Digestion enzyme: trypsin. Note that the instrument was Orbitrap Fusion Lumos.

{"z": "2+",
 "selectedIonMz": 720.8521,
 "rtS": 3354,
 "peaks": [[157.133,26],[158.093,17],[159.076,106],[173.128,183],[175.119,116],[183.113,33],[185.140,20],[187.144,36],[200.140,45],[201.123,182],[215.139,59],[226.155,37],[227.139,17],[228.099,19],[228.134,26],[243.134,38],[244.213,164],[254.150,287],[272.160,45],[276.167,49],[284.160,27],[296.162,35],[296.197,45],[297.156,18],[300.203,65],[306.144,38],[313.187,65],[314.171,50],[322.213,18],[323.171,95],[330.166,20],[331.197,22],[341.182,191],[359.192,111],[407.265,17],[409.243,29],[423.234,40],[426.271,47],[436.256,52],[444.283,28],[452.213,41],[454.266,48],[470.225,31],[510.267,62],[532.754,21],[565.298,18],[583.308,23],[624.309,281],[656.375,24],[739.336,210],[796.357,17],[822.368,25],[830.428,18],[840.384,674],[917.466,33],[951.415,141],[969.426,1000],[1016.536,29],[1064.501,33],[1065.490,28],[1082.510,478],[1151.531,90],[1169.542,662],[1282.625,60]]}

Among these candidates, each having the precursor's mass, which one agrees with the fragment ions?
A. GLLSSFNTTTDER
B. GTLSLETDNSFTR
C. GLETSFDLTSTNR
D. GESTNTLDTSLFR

B, namely GTLSLETDNSFTR.

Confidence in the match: 0.99
Fragment annotation:
| m/z | ion |
|---|---|
| 175.119 | y1 |
| 276.167 | y2 |
| 423.234 | y3 |
| 510.267 | y4 |
| 624.309 | y5 |
| 739.336 | y6 |
| 840.384 | y7 |
| 969.426 | y8 |
| 1082.510 | y9 |
| 1169.542 | y10 |
| 1282.625 | y11 |
| 159.076 | b2 |
| 272.160 | b3 |
| 359.192 | b4 |
| 158.093 | y1-NH3 |
| 822.368 | y7-H2O |
| 951.415 | y8-H2O |
| 1064.501 | y9-H2O |
| 1065.490 | y9-NH3 |
| 532.754 | y9-H2O²⁺ |
| 1151.531 | y10-H2O |
| 254.150 | b3-H2O |
| 341.182 | b4-H2O |
| 454.266 | b5-H2O |
| 583.308 | b6-H2O |
| 331.197 | a4 |
| 173.128 | int. LS-CO |
| 183.113 | int. LS-H2O |
| 187.144 | int. TL-CO |
| 201.123 | int. LS |
| 215.139 | int. TL |
| 243.134 | int. LE |
| 330.166 | int. SLE |